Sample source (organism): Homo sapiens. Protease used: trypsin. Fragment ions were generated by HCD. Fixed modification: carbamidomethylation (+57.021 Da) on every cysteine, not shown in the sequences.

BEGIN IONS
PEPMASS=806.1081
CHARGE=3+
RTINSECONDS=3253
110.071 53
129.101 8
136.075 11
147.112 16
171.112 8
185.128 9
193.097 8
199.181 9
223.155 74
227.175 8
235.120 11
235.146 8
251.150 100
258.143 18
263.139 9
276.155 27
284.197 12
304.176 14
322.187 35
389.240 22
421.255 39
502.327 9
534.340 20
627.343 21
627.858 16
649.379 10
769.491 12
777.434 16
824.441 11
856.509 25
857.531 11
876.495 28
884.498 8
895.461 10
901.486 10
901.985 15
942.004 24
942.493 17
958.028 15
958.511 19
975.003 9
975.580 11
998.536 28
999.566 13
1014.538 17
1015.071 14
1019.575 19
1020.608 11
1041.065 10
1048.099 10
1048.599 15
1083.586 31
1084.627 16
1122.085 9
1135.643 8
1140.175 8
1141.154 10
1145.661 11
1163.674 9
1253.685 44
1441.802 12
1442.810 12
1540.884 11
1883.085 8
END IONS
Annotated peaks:
mz,ion
147.112,y(1) +K
276.155,y(2) +E
389.240,y(3) +I
502.327,y(4) +L
769.491,y(7) +PGL
856.509,y(8) +S
1019.575,y(9) +Y
1253.685,y(11) +PH
627.343,y(11)(2+)
884.498,y(17)(2+)
942.004,y(18)(2+) +N(+0.98)
998.536,y(19)(2+) +L
1083.586,y(21)(2+) +AV
251.150,b(2) +HL
322.187,b(3) +A
421.255,b(4) +V
534.340,b(5) +L
649.379,b(6) +N(+0.98)
777.434,b(8) +GA
876.495,b(9) +V
975.580,b(10) +V
824.441,b(16)(2+)
1014.538,b(20)(2+)
129.101,y(1)-H2O
258.143,y(2)-H2O
304.176,b(3)-H2O
223.155,a(2)
171.112,AV internal
185.128,LA internal
199.181,LL-CO internal
227.175,LL internal
235.120,PH internal
284.197,LAV internal
110.071,immonium H
136.075,immonium Y
Putative IDs:
1. HLAVLN(+0.98)GAVVSTPHYSPGLLIEK [0.99]
Calculated monoisotopic mass: 2415.3162 Da | Precursor error: -5.7 ppm | Explained intensity: 71% | From protein: Mucin-2 (MUC2, Q02817) | Residues: 108-130 | Protein's organism: Homo sapiens | Stretches of unproven order: H1-L2, G7-A8, S11-T12, P13-H14, P17-L19